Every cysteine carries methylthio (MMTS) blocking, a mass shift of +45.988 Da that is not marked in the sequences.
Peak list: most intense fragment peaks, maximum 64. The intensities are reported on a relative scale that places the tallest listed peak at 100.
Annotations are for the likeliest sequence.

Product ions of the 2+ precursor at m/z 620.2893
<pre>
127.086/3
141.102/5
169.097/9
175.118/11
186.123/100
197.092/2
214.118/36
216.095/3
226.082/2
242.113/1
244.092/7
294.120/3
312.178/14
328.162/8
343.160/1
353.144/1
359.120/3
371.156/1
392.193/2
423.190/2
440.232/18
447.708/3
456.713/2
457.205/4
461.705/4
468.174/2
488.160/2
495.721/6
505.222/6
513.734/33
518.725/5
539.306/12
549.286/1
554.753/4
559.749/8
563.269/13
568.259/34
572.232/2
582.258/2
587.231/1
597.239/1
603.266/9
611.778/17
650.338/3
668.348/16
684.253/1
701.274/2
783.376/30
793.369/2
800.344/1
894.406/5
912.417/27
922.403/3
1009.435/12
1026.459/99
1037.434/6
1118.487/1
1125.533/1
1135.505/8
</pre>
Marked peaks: 175.118 = y1 +R | 312.178 = y2 +H | 440.232 = y3 +Q | 539.306 = y4 +V | 668.348 = y5 +E | 783.376 = y6 +D | 392.193 = y6++ | 912.417 = y7 +E | 456.713 = y7++ | 1026.459 = y8 +N | 513.734 = y8++ | 1125.533 = y9 +V | 563.269 = y9++ | 214.118 = b2 +NV | 328.162 = b3 +N | 457.205 = b4 +E | 572.232 = b5 +D | 701.274 = b6 +E | 800.344 = b7 +V | 650.338 = y5-H2O | 894.406 = y7-H2O | 447.708 = y7-H2O++ | 1009.435 = y8-NH3 | 505.222 = y8-NH3++ | 554.753 = y9-NH3++ | 197.092 = b2-NH3 | 684.253 = b6-NH3 | 186.123 = a2 | 611.778 = parent-NH3++ | 226.082 = internal NE-H2O | 244.092 = internal NE | 343.160 = internal VNE | 359.120 = internal NED | 488.160 = internal NEDE
Proposed peptides:
* NVNEDEVQHR (confidence 99%)
Chemical formula: C49H78N18O20
Calculated monoisotopic mass: 1238.5640 Da
Share of listed intensity explained: 81%
Cleavages seen: 9 of 9
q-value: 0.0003
Organism: Heligmosomoides polygyrus
Observed mass: 1238.564 Da
Order not shown by the fragments: none

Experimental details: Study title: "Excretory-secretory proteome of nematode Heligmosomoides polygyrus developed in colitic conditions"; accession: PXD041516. Sample: Heligmosomoides polygyrus bakeri. The study compares the excretory-secretory proteins of Heligmosomoides polygyrus bakeri fourth-stage larvae, males and females, that developed in mice with dextran sulphate sodium-induced colitis or in untreated control mice. Larvae were collected six days after infection, cultured by sex, and their secreted proteins identified by LC-MS/MS. The sample: material: excretory-secretory products; time: L4 stage (6 days post infection). Proteins were digested with trypsin. Note that the instrument was LTQ Orbitrap Elite.